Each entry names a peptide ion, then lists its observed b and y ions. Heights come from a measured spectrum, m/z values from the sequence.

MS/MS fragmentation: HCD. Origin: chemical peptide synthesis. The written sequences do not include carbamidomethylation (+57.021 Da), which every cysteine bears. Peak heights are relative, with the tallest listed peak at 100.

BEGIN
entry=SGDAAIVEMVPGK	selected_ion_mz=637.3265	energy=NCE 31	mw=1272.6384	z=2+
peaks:
145.061 -> 9 b2;
147.113 -> 40 y1;
204.134 -> 8 y2;
260.088 -> 29 b3;
301.187 -> 100 y3;
331.125 -> 20 b4;
400.255 -> 13 y4;
402.162 -> 31 b5;
515.246 -> 9 b6;
660.339 -> 11 y6;
759.407 -> 37 y7;
872.491 -> 18 y8;
943.528 -> 16 y9
END

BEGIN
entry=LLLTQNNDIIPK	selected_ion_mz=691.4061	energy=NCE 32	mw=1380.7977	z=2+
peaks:
147.113 -> 25 y1;
227.175 -> 72 b2;
244.166 -> 100 y2;
340.259 -> 9 b3;
357.250 -> 17 y3;
470.334 -> 4 y4;
471.256 -> 6 y8^2;
521.780 -> 4 y9^2;
813.446 -> 17 y7;
912.479 -> 9 b8;
941.505 -> 12 y8;
1042.553 -> 28 y9;
1155.637 -> 18 y10
END

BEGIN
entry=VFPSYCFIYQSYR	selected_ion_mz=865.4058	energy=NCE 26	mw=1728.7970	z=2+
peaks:
175.119 -> 1 y1;
247.144 -> 5 b2;
338.182 -> 1 y2;
344.197 -> 1 b3;
425.214 -> 3 y3;
431.229 -> 1 b4;
553.273 -> 3 y4;
568.763 -> 1 y8^2;
594.292 -> 1 b5;
650.295 -> 1 y9^2;
693.811 -> 1 y10^2;
716.336 -> 9 y5;
742.337 -> 100 y11^2;
754.323 -> 1 b6;
815.872 -> 7 y12^2;
829.420 -> 4 y6;
901.391 -> 1 b7;
976.489 -> 6 y7;
1014.475 -> 1 b8;
1136.519 -> 7 y8;
1177.539 -> 1 b9;
1299.583 -> 4 y9;
1305.597 -> 1 b10;
1386.615 -> 3 y10;
1483.667 -> 8 y11
END

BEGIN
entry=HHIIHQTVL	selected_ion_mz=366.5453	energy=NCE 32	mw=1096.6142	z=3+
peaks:
132.102 -> 100 y1;
138.066 -> 8 b2^2;
251.150 -> 29 b4^2;
275.125 -> 90 b2;
319.680 -> 50 b5^2;
383.709 -> 68 b6^2;
388.209 -> 45 b3;
434.233 -> 16 b7^2;
501.293 -> 74 b4;
638.352 -> 59 b5
END

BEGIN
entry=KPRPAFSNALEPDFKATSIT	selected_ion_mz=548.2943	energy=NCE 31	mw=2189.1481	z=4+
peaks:
120.066 -> 71 y1;
226.155 -> 1 b2;
233.150 -> 2 y2;
349.211 -> 1 b6^2;
382.256 -> 1 b3;
392.727 -> 3 b7^2;
441.732 -> 2 y8^2;
449.748 -> 21 b8^2;
485.267 -> 100 b9^2;
490.258 -> 17 y9^2;
492.266 -> 1 y5;
541.809 -> 46 b10^2;
590.649 -> 1 b16^3;
606.330 -> 62 b11^2;
620.361 -> 2 y6;
624.332 -> 2 b17^3;
653.343 -> 2 b18^3;
654.857 -> 1 b12^2;
697.414 -> 2 b6;
712.370 -> 8 b13^2;
747.378 -> 12 y14^2;
767.430 -> 4 y7;
784.446 -> 2 b7;
785.904 -> 7 b14^2;
849.952 -> 3 b15^2;
882.457 -> 2 y8;
885.470 -> 2 b16^2;
898.489 -> 4 b8;
935.994 -> 2 b17^2;
969.526 -> 11 b9;
979.509 -> 17 y9;
979.510 -> 17 b18^2;
1082.611 -> 5 b10;
1211.653 -> 9 b11;
1423.733 -> 1 b13
END

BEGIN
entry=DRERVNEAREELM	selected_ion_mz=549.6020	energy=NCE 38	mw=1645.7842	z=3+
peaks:
150.058 -> 100 y1;
263.142 -> 20 y2;
272.135 -> 10 b2;
279.143 -> 30 b4^2;
385.699 -> 11 b6^2;
401.178 -> 10 b3;
450.220 -> 26 b7^2;
485.739 -> 14 b8^2;
557.279 -> 11 b4;
623.814 -> 15 y10^2;
677.329 -> 6 y5;
688.335 -> 29 y11^2;
692.832 -> 5 b11^2;
748.366 -> 29 y6;
749.374 -> 13 b12^2;
877.408 -> 12 y7;
991.451 -> 11 y8;
1090.520 -> 7 y9
END

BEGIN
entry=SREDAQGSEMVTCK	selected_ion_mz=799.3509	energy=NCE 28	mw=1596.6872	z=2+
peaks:
147.113 -> 56 y1;
307.143 -> 97 y2;
408.191 -> 100 y3;
488.210 -> 34 b4;
507.260 -> 11 y4;
638.300 -> 12 y5;
687.306 -> 16 b6;
726.298 -> 12 b13^2;
831.359 -> 12 b8;
911.396 -> 12 y8;
960.402 -> 52 b9;
1091.442 -> 56 b10;
1110.492 -> 13 y10;
1190.511 -> 67 b11;
1291.558 -> 59 b12;
1451.589 -> 16 b13
END